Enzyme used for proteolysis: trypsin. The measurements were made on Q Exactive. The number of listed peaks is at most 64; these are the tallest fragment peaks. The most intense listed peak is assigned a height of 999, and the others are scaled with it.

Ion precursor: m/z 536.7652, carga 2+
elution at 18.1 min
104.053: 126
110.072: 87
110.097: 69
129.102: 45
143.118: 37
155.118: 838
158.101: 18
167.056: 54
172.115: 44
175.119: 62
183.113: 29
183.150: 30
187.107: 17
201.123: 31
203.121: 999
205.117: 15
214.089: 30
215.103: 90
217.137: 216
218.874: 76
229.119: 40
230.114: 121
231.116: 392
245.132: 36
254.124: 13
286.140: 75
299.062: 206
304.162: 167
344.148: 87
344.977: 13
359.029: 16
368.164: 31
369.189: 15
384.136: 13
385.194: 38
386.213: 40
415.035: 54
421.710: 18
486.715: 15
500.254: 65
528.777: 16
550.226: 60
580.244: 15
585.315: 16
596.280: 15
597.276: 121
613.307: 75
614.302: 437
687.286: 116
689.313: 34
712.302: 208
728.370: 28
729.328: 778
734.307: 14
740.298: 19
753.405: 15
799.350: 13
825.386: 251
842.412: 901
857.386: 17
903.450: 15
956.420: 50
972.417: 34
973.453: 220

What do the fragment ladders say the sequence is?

The 2+ precursor at m/z 536.7652 corresponds to a neutral mass of 1071.516 Da.

The y series is read from the C-terminus and starts from water plus a proton (19.018):
y2 230.114: +211.096 = a gap consistent with N + P
y3 386.213: +156.099 = R
y4 500.254: +114.041 = N
y5 614.302: +114.048 = N
y6 729.328: +115.026 = D
y7 842.412: +113.084 = L/I
y8 973.453: +131.041 = M
The whole peptide (MH+) lies 99.07 above the last y ion, matching V

These steps get as far as VMLDNNR[211.096], leaving the gaps open. Mass does not tell L from I, so L stands for either.

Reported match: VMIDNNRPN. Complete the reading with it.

211.096: PN, 211.096 by calculation
Peptide mass: 1071.513 Da (calculated).

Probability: 99%
Annotated peaks: 230.114 is y2 +PN | 386.213 is y3 +R | 500.254 is y4 +N | 614.302 is y5 +N | 729.328 is y6 +D | 842.412 is y7 +I | 421.710 is y7^2 | 973.453 is y8 +M | 231.116 is b2 +VM | 369.189 is y3-17 | 597.276 is y5-17 | 712.302 is y6-17 | 825.386 is y7-17 | 956.420 is y8-17 | 203.121 is a2 | 201.123 is internal-ID-28 | 217.137 is internal-MI-28 | 229.119 is internal-ID | 245.132 is internal-MI | 385.194 is internal-NNR | 104.053 is immonium M